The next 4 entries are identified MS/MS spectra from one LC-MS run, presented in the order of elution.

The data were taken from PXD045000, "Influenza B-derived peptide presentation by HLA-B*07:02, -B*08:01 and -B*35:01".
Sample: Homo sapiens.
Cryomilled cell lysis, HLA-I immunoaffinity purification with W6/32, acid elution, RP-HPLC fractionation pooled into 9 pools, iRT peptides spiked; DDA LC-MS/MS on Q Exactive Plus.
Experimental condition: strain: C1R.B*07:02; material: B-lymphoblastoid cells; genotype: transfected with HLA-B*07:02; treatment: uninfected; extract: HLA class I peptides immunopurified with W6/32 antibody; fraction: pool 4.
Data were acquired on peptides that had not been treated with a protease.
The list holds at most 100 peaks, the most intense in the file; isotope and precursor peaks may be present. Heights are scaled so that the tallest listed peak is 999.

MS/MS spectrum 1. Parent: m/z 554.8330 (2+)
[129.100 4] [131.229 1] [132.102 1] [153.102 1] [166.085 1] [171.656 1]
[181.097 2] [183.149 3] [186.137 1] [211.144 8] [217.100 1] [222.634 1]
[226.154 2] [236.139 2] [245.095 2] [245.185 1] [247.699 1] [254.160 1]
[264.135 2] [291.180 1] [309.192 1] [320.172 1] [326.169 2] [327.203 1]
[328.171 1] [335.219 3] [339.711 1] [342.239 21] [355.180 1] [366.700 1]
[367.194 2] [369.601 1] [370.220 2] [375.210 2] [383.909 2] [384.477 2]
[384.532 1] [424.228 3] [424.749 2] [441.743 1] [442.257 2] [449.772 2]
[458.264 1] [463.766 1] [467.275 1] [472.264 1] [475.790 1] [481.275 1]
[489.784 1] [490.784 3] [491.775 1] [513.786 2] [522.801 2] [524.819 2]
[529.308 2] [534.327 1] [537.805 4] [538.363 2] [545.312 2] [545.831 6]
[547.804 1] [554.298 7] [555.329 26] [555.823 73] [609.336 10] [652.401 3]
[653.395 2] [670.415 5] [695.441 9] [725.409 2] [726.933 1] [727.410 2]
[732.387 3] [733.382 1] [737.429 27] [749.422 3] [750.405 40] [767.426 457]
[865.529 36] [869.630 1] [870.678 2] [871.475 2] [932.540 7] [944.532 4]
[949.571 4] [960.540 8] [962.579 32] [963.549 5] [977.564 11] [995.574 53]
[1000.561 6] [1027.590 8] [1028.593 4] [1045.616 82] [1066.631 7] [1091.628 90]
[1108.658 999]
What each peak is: 132.102 = y1 | 226.154 = b2 | 245.185 = y2 | 326.169 = int(DPL) | 342.239 = y3 | 375.210 = b6-H2O²⁺ | 424.228 = b7-NH3²⁺ | 442.257 = y7²⁺ | 490.784 = y8²⁺ | 538.363 = b4 | 545.831 = p-H2O²⁺ | 652.401 = b5 | 727.410 = y6 | 749.422 = b6-H2O | 750.405 = b6-NH3 | 767.426 = b6 | 949.571 = a8 | 960.540 = b8-NH3 | 963.549 = y8-NH3 | 977.564 = b8 | 1108.658 = p
Candidate: KPRRNDPLL [fairly high, 85%]
Mods: none
Precursor neutral mass: 1107.651 Da

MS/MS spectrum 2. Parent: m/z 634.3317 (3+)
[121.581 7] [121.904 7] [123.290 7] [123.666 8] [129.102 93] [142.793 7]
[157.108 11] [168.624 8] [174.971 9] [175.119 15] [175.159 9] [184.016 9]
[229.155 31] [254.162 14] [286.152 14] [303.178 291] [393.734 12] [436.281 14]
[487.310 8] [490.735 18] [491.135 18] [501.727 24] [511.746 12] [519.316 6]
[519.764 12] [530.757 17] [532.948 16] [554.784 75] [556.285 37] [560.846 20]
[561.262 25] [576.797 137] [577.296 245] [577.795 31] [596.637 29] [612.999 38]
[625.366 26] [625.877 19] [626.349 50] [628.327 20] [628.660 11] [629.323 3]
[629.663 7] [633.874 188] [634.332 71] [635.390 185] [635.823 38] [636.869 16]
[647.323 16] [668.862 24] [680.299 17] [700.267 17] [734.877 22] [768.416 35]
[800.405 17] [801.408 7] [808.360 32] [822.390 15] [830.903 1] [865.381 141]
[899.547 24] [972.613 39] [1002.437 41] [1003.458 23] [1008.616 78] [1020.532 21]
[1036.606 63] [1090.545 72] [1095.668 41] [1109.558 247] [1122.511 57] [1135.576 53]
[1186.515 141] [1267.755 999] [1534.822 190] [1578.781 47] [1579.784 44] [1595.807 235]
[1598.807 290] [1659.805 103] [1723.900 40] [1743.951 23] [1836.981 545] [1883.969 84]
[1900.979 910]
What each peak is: 157.108 = y1-H2O | 175.119 = y1 | 286.152 = y2-NH3 | 303.178 = y2 | 393.734 = b6²⁺ | 501.727 = y8²⁺ | 596.637 = y14³⁺ | 612.999 = p-CH4SO³⁺ | 628.327 = p-H2O³⁺ | 628.660 = p-H2O³⁺ 13C | 634.332 = p³⁺ | 668.862 = b11²⁺ | 680.299 = y5 | 808.360 = y6 | 865.381 = y7 | 899.547 = b7 | 972.613 = b8-CH4SO | 1002.437 = y8 | 1008.616 = a8 | 1036.606 = b8 | 1534.822 = b13-CH4SO | 1595.807 = y13-CH4SO | 1598.807 = b13 | 1659.805 = y13 | 1723.900 = y14-CH4SO | 1900.979 = p
Candidate: LKQM(ox)RIIHGQDFDQR [high, 99%]
Mods: oxidation on M4
Precursor neutral mass: 1899.973 Da

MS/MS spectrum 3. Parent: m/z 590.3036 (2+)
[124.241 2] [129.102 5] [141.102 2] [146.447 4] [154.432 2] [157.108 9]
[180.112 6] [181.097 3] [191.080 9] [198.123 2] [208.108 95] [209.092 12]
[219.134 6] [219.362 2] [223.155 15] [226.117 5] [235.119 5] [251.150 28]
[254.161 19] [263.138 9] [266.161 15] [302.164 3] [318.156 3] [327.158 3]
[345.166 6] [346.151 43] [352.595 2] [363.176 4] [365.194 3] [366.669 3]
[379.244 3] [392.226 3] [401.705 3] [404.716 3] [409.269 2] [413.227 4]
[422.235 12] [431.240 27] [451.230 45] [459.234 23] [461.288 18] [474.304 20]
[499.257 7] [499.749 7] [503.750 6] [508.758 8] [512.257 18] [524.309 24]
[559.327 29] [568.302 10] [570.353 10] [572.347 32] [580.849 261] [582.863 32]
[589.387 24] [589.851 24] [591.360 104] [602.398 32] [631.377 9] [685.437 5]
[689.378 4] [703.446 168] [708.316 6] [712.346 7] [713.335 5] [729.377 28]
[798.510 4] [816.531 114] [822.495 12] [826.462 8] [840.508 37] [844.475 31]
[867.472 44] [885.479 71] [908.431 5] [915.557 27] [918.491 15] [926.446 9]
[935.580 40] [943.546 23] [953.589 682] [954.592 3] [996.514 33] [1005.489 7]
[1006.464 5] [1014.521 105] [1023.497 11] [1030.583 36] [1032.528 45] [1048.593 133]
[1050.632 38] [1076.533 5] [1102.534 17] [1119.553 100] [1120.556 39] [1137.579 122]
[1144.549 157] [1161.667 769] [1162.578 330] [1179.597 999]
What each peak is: 254.161 = b2 | 365.194 = b6²⁺ | 451.230 = y3 | 512.257 = y8²⁺ | 712.346 = b6-NH3 | 729.377 = b6 | 867.472 = b7-H2O | 885.479 = b7 | 908.431 = y7-H2O | 926.446 = y7 | 996.514 = b8-H2O | 1005.489 = y8-H2O | 1006.464 = y8-NH3 | 1014.521 = b8 | 1023.497 = y8 | 1179.597 = p
Candidate: RPGRFDREF [fairly high, 90%]
Mods: none
Precursor neutral mass: 1178.593 Da

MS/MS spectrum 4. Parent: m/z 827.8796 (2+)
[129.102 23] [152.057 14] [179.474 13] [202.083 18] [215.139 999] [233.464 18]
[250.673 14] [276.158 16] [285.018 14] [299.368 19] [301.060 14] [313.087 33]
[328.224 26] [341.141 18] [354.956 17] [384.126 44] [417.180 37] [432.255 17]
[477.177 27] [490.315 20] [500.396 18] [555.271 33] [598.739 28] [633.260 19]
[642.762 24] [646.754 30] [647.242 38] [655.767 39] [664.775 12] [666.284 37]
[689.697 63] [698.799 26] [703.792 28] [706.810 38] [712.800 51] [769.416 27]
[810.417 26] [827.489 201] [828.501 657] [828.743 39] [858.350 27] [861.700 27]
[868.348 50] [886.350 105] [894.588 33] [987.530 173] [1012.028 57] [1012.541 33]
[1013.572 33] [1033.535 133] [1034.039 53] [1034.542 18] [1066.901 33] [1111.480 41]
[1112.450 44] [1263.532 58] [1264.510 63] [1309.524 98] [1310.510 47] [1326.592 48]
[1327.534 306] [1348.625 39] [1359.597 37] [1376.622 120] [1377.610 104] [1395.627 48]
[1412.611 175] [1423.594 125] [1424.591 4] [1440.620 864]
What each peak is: 202.083 = b2 | 215.139 = y2 | 328.224 = y3 | 477.177 = b4 | 598.739 = b11-NH3²⁺ | 769.416 = y7 | 858.350 = a8 | 868.348 = b8-H2O | 886.350 = b8 | 1112.450 = b10 | 1263.532 = b12-CH4SO | 1309.524 = b12-H2O | 1310.510 = b12-NH3 | 1327.534 = b12 | 1376.622 = b13-CH4SO | 1423.594 = b13-NH3 | 1424.591 = b13-NH3 13C | 1440.620 = b13
Candidate: NSQM(ox)NASHPETNLPV [fairly high, 90%]
Mods: oxidation on M4
Precursor neutral mass: 1653.745 Da